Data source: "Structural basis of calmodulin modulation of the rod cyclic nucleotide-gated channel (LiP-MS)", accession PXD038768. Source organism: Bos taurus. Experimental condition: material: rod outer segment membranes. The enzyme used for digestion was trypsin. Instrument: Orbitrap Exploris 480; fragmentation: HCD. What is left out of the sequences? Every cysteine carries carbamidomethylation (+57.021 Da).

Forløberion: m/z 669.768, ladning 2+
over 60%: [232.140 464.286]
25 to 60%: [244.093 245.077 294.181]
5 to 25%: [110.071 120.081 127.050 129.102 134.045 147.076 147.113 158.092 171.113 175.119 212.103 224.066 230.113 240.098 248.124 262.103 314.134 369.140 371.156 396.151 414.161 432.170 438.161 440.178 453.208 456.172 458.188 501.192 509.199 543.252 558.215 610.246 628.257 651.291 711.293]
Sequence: GSGTESGPTDSTQD
Assignment confidence: tentative
Precursor neutral mass: 1337.521 Da
Annotation: y2-NH3 at 245.077 | y2-H2O at 244.093 | b5-H2O at 414.161 | y2 at 262.103 | y1 at 134.045 | b2-H2O at 127.050 | b6-H2O at 501.192 | b7-H2O at 558.215 | internal ESGP at 371.156 | internal PTD at 314.134 | b5 at 432.170